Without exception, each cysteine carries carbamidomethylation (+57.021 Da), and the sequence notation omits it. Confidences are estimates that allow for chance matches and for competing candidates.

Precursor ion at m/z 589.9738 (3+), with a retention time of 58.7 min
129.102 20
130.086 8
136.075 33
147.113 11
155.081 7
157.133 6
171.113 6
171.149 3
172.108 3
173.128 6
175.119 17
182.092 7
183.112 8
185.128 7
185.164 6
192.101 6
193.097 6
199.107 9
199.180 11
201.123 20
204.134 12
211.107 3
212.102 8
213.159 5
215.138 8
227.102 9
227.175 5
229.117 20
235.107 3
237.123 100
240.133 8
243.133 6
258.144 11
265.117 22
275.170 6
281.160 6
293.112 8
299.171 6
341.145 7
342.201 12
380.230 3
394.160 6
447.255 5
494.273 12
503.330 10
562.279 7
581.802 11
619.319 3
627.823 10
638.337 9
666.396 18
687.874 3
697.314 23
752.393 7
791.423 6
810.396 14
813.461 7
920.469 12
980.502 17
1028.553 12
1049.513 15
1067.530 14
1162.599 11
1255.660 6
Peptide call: TYEVLIEETKDTAAGK (prob. 0.99)
Mods: none
Formula: C77H126N18O29
Error: +3.3 ppm
Cleavages seen: 12 of 15
Species: Phaeocystis antarctica
Neutral mass: 1766.900 Da
Stretches of unproven order: T1-Y2, T9-K10, T12-A13
Annotated peaks: 129.102 y1-H2O; 130.086 y1-NH3; 136.075 Y immonium; 147.113 y1; 185.164 int(VL-CO); 199.180 int(LI-CO); 204.134 y2; 211.107 int(EV-H2O); 213.159 int(VL); 215.138 int(IE-CO); 227.175 int(LI); 229.117 int(EV); 237.123 a2; 243.133 int(IE); 258.144 y3-NH3; 265.117 b2; 275.170 y3; 293.112 int(YE); 342.201 int(EVL); 394.160 b3; 447.255 y5; 562.279 y6; 581.802 y11++; 638.337 y12++; 687.874 y13++; 752.393 y14++; 791.423 y8; 920.469 y9; 1049.513 y10; 1162.599 y11
Probable co-eluting peptide: ISGLIYEETR [z=2] - 175.119 y1; 201.123 b2; 697.314 y5; 810.396 y6; 980.502 y8; 1067.530 y9

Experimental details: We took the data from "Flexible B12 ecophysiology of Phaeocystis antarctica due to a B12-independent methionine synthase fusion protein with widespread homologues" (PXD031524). Derived from Phaeocystis antarctica. The proteins were cleaved with trypsin. The instrument used was Q Exactive.